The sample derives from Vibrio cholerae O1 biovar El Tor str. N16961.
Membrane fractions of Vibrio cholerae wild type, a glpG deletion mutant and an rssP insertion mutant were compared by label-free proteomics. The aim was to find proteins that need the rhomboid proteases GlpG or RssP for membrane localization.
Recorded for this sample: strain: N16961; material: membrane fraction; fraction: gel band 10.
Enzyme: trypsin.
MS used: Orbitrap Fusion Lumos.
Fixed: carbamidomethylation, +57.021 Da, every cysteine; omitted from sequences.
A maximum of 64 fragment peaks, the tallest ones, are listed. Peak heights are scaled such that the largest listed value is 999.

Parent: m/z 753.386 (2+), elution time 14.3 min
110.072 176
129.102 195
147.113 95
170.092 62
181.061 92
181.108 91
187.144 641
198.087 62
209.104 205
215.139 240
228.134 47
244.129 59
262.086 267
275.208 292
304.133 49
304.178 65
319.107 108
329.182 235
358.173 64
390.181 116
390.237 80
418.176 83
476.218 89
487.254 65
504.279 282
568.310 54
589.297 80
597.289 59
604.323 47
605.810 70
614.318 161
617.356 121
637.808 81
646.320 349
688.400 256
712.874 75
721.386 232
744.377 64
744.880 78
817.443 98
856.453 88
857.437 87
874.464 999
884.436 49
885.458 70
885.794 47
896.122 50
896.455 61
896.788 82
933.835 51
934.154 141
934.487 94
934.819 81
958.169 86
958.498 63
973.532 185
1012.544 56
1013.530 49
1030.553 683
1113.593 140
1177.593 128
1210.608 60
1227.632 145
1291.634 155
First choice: TLNM(+15.99)GVGEAINDKK
P(correct): 99%
Modifications: oxidation on M4 | Theoretical neutral mass: 1504.7555 Da | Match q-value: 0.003 | Source protein: Large ribosomal subunit protein uL5 (rplE, Q9KNZ6) | Organism: Vibrio cholerae | Observed mass: 1504.757 Da | Peptide ends: one end was not made by the enzyme | Order not shown by the fragments: T1-L2
Ion assignments: y1 = 147.113 | y2 = 275.208 | y3 = 390.237 | y4 = 504.279 | y5 = 617.356 | y6 = 688.400 | y7 = 817.443 | y8 = 874.464 | y9 = 973.532 | y10 = 1030.553 | y11 = 1177.593 | y11^2+ = 589.297 | y12 = 1291.634 | y12^2+ = 646.320 | b2 = 215.139 | b3 = 329.182 | b4 = 476.218 | y1-18 = 129.102 | y4-17 = 487.254 | y8-18 = 856.453 | y8-17 = 857.437 | y10-18 = 1012.544 | y10-17 = 1013.530 | y11-64 = 1113.593 | y12-64 = 1227.632 | y12-64^2+ = 614.318 | y12-17^2+ = 637.808 | b6-64 = 568.310 | a2 = 187.144 | precursor-64^2+ = 721.386 | precursor-18^2+ = 744.377 | internal-LN = 228.134 | internal-DK = 244.129 | internal-NM(+15.99) = 262.086 | internal-M(+15.99)GV = 304.133 | internal-NM(+15.99)G = 319.107 | internal-NDK = 358.173 | internal-NM(+15.99)GV = 418.176 | precursor-18^2+ isotope = 744.880